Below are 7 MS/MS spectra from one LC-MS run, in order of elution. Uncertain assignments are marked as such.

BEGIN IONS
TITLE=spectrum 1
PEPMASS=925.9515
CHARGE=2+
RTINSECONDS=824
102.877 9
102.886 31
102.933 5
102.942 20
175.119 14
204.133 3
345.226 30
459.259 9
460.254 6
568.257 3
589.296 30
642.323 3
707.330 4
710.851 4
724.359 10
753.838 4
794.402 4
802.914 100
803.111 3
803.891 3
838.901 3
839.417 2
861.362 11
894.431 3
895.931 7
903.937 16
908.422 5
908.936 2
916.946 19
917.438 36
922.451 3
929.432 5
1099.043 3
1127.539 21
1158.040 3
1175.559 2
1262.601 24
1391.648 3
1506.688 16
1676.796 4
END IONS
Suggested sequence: MDIAHRPTPQDEDVAR (confidence 99%)
Modified residues: none
Intensity explained: 66%
Protein: ATP-dependent RNA helicase, DEAD/DEAH box family (DVU_3088, Q726L8)
Residues: 397-412
Labelled peaks:
y1 175.119
y3 345.226
y4 460.254
b5 568.257
y5 589.296
y11++ 642.323
b6-NH3 707.330
y12++ 710.851
b6 724.359
b13++ 753.838
y14-NH3++ 794.402
y14++ 802.914
precursor-H2O++ 916.946
precursor-NH3++ 917.438
y8 929.432
y10 1127.539
b11 1262.601
b12 1391.648

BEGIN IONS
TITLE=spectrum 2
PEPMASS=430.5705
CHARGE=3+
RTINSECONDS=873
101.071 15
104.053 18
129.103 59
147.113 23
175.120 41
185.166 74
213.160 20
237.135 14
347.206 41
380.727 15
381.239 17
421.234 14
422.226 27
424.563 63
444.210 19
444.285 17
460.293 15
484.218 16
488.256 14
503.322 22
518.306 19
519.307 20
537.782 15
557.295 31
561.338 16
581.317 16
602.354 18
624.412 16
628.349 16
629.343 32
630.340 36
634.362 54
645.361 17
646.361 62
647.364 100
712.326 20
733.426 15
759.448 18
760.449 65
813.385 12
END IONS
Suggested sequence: QTDRLDTLATR (confidence 99%)
Modified residues: none
Intensity explained: 21%
Protein: Heme exporter protein C (ccmC, Q72D82)
Residues: 211-221
Labelled peaks:
a1 101.071
y1 175.120
y3 347.206
precursor-H2O+++ 424.563
y4 460.293
b4-NH3 484.218
y5 561.338
y10++ 581.317
b6-NH3 712.326

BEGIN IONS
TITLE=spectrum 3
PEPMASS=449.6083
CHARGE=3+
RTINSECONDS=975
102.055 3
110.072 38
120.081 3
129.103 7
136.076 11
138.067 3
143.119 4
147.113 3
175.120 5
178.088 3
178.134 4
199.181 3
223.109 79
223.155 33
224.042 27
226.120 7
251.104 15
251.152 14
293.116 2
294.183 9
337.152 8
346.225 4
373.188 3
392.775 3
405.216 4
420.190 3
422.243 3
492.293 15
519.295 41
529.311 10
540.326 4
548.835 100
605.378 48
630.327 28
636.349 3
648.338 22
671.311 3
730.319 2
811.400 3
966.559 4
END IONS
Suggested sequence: HILGLQRPLSGR (confidence 90%)
Modified residues: none
Intensity explained: 47%
Protein: ABC transporter, ATP-binding protein (DVU_1245, Q72CN8)
Residues: 54-65
Labelled peaks:
imm H 110.072
y1 175.120
a2 223.155
b2 251.152
b3-H2O 346.225
y9++ 492.293
y5 529.311
y10-NH3++ 540.326
y10++ 548.835
y11++ 605.378
y9-NH3 966.559
Likely interfering peptide: SYEPQFK (2+, m/z 449.72): y1 147.113, b2 251.104, y2 294.183, y3 422.243, y4 519.295, y5 648.338, y6 811.400

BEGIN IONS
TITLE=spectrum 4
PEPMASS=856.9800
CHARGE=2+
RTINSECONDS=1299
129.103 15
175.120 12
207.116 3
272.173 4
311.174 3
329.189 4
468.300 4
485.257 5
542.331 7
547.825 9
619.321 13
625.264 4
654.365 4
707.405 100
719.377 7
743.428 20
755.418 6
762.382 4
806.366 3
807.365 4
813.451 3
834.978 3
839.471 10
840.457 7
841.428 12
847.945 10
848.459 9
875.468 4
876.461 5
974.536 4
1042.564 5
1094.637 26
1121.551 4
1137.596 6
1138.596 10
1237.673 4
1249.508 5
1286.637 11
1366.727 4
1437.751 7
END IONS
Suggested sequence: IADYRPPQVTVVQAR (confidence 60%)
Labelled peaks:
y1 175.120
y10++ 547.825
b5 619.321
y12++ 707.405
precursor-NH3++ 848.459
y10 1094.637

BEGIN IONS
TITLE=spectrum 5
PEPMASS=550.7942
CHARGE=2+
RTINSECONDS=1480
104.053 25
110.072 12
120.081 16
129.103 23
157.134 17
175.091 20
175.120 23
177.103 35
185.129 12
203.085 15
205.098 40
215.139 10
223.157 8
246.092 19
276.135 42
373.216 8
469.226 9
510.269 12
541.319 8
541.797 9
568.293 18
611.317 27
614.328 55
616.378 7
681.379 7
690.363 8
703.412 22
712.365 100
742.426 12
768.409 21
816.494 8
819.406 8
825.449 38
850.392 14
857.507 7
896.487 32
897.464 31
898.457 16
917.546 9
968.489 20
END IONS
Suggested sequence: GFAITTTAYR (confidence 99%)
Modified residues: none
Intensity explained: 49%
Protein: Phosphoenolpyruvate synthase (DVU_0152, Q72FR1)
Residues: 156-165
Labelled peaks:
imm F 120.081
int AI-CO 157.134
y1 175.120
a2 177.103
int AI 185.129
b2 205.098
int IT 215.139
b3 276.135
y4 510.269
y5 611.317
y6 712.365
y7 825.449
y8 896.487

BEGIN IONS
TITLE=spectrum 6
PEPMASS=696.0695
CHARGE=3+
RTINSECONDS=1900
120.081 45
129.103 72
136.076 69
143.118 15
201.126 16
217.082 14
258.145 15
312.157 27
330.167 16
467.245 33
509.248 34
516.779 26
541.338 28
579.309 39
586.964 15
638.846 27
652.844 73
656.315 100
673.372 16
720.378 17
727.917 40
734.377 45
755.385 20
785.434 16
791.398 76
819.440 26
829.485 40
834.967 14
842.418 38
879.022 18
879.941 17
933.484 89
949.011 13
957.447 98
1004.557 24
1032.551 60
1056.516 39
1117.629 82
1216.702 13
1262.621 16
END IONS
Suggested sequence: ESLVALEKVPLQDEFLKK (confidence 90%)
Modified residues: none
Intensity explained: 22%
Protein: Chemotaxis protein PomA (pomA, Q72ED8)
Residues: 90-107
Labelled peaks:
imm F 120.081
y1-H2O 129.103
b2 217.082
b3-H2O 312.157
b3 330.167
y14++ 829.485
y15++ 879.022
y9 1117.629
y10 1216.702
Likely interfering peptide: VLRTEGYNVVDSVFYNGR (3+, m/z 696.69): y4 509.248, y5 656.315, y6 755.385, b7 819.440, y7 842.418, b8 933.484, y8 957.447, b9 1032.551, y9 1056.516

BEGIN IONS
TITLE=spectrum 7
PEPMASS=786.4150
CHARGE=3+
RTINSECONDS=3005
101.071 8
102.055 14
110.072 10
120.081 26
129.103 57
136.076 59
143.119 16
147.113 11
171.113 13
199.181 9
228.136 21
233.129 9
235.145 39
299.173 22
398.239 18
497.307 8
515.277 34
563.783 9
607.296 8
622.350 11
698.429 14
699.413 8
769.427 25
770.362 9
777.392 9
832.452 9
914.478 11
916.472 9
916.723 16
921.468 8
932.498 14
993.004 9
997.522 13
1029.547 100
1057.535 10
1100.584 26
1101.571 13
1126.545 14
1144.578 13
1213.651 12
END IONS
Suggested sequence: AVGAVVMTNATELAPYFAQYLK (confidence 99%)
Modified residues: none
Intensity explained: 73%
Protein: NAD binding site:FAD-dependent pyridine nucleotide-disulphide oxidoreductase (MMP1332, Q6LXL8)
Residues: 341-362
Labelled peaks:
imm Q 101.071
imm E 102.055
imm F 120.081
y1-H2O 129.103
imm Y 136.076
a2 143.119
y1 147.113
b2 171.113
b3 228.136
b4 299.173
b5 398.239
b6 497.307
y8++ 515.277
y5 622.350
y6 769.427
b10 914.478
y7 932.498
b11-H2O 997.522
y8 1029.547
y9 1100.584
b12-H2O 1126.545
b12 1144.578
y10 1213.651

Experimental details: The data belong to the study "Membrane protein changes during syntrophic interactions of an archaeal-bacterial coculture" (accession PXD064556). Species listed for the study: Nitratidesulfovibrio vulgaris str. Hildenborough and Methanococcus maripaludis S2. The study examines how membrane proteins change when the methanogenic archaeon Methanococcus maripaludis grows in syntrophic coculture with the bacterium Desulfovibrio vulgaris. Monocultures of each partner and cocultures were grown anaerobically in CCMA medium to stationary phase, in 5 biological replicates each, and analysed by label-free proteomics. Digestion was done with trypsin. Spectra from Orbitrap Exploris 480, fragmentation method HCD.